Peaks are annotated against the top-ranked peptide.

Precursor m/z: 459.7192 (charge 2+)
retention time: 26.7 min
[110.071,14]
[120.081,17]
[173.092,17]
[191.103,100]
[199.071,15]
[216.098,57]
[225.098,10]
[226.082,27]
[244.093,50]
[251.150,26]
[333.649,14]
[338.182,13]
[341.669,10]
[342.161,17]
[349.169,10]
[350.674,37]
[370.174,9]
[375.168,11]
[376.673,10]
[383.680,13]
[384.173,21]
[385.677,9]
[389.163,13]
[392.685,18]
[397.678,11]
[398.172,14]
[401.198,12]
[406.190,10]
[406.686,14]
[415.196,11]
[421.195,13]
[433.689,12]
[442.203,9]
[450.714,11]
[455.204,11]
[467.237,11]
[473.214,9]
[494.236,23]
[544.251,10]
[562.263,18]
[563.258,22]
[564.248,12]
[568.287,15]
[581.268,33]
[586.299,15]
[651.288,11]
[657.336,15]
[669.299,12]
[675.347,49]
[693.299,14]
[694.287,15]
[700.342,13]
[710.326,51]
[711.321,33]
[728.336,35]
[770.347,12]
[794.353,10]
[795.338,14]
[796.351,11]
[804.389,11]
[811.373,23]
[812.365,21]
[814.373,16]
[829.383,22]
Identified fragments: 191.103 y(2)+; 216.098 a(2)+; 710.326 b(6)-H2O+; 244.093 b(2)+; 675.347 y(6)+; 728.336 b(6)+; 581.268 b(5)+; 226.082 b(2)-H2O+; 251.150 internal IH; 494.236 b(4)+; 811.373 b(7)-H2O+; 829.383 b(7)+; 563.258 b(5)-H2O+; 812.365 b(7)-NH3+; 562.263 y(5)+; 173.092 y(2)-H2O+; 120.081 imm. F; 657.336 y(6)-H2O+; 406.686 b(7)-NH3++; 110.071 imm. H; 338.182 internal IHS; 700.342 a(6)+; 450.714 p-H2O++; 415.196 b(7)++; 804.389 y(7)+; 406.190 b(7)-H2O++; 544.251 y(5)-H2O+; 225.098 internal HS; 473.214 internal HSFT
Shortlist:
1. NEIHSFTA: confident, 99%
Molecular formula: C40H59N11O14
Precursor mass error: -0.5 ppm
Explained intensity: 60%
Observed mass: 917.424 Da

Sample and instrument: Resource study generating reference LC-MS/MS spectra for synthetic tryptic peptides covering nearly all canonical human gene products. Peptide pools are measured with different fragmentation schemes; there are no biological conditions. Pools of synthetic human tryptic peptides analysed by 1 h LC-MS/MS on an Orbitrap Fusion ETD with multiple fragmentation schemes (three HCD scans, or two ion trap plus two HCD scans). Conditions of this sample: run type: standard. Peptide fragmentation: HCD. The sample consists of synthetic peptides.